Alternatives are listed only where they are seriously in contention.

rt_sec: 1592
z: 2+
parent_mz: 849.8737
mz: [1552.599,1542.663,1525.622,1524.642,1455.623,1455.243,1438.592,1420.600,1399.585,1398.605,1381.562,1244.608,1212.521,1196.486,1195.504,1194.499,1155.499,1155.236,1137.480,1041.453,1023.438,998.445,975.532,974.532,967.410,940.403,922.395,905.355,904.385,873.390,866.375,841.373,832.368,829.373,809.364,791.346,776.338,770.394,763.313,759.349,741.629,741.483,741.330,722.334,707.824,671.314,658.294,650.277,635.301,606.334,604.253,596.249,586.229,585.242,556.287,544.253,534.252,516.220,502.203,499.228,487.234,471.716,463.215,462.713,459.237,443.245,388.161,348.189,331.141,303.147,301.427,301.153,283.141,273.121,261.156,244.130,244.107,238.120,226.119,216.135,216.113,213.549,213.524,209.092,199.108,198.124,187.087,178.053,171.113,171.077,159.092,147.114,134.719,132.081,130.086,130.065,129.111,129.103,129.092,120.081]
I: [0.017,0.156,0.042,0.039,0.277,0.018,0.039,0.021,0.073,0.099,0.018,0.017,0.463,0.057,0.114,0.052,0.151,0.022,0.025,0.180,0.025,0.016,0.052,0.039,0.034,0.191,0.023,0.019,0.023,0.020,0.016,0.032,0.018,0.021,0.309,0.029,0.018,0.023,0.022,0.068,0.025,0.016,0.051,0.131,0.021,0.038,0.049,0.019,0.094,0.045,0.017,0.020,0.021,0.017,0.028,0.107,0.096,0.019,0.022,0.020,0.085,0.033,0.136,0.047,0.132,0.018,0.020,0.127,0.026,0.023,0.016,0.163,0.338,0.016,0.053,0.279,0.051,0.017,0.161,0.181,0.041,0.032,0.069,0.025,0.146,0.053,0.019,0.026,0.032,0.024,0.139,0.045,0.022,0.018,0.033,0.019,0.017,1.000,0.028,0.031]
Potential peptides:
  (cam)-VSGWGNTMSSTADSNK 0.80
Observed mass: 1697.733 Da
Explained peaks: 129.103: a1 | 130.086: y1-NH3 | 147.114: y1 | 159.092: imm(W) | 216.113: internal GW-CO | 216.135: a2 | 226.119: b2-H2O | 244.107: internal GW | 244.130: b2 | 261.156: y2 | 273.121: internal GNT | 283.141: b3-H2O | 301.153: b3 | 331.141: internal SGW | 348.189: y3 | 388.161: internal SGWG | 459.237: a4 | 463.215: y4 | 487.234: b4 | 534.252: y5 | 544.253: b5 | 635.301: y6 | 658.294: b6 | 722.334: y7 | 741.330: b7-H2O | 759.349: b7 | 763.313: y15-NH3^2 | 791.346: y8-H2O | 809.364: y8 | 841.373: precursor-NH3^2 | 922.395: y9-H2O | 940.403: y9 | 1023.438: y10-H2O | 1041.453: y10 | 1137.480: y11-H2O | 1155.499: y11 | 1194.499: y12-H2O | 1195.504: y12-NH3 | 1212.521: y12 | 1381.562: y13-NH3 | 1398.605: y13 | 1420.600: b14-H2O | 1438.592: b14 | 1455.623: y14 | 1524.642: y15-H2O | 1525.622: y15-NH3 | 1542.663: y15

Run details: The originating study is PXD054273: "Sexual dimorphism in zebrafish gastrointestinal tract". Source organism: Danio rerio. Digestion enzyme: trypsin. Instrument and fragmentation method: Q Exactive HF, HCD.